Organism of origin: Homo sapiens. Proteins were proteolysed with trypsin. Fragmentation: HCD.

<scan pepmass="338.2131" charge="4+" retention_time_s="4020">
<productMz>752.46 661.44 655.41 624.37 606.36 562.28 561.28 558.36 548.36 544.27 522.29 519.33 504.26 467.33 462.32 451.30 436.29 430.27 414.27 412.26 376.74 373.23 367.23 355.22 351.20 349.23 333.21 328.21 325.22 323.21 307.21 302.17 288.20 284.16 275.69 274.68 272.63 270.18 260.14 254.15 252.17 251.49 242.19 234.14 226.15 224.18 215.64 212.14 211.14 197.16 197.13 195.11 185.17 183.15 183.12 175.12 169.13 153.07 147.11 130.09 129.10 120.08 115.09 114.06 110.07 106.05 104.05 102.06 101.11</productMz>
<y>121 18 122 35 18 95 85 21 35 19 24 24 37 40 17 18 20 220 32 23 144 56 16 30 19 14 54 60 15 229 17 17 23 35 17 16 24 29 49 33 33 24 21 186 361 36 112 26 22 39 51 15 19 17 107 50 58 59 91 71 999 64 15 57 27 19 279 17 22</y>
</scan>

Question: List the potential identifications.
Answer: MKLPKPPKPVSK (0.99)

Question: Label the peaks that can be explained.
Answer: 129.10 y1-H2O, 104.05 Imm-M, 323.21 internal PKP, 430.27 y4, 234.14 y2, 376.74 y7++, 655.41 y6, 752.46 y7, 215.64 y4++, 147.11 y1, 130.09 y1-NH3, 328.21 y6++, 373.23 b3, 333.21 y3, 260.14 b2, 467.33 internal KLPK, 548.36 internal PKPPK, 284.16 internal PVS, 355.22 b3-H2O, 519.33 internal PPKPV, 251.49 y7+++, 412.26 y4-H2O, 101.11 Imm-K, 558.36 y5, 436.29 internal LPKP, 451.30 internal KPPK, 325.22 internal KPV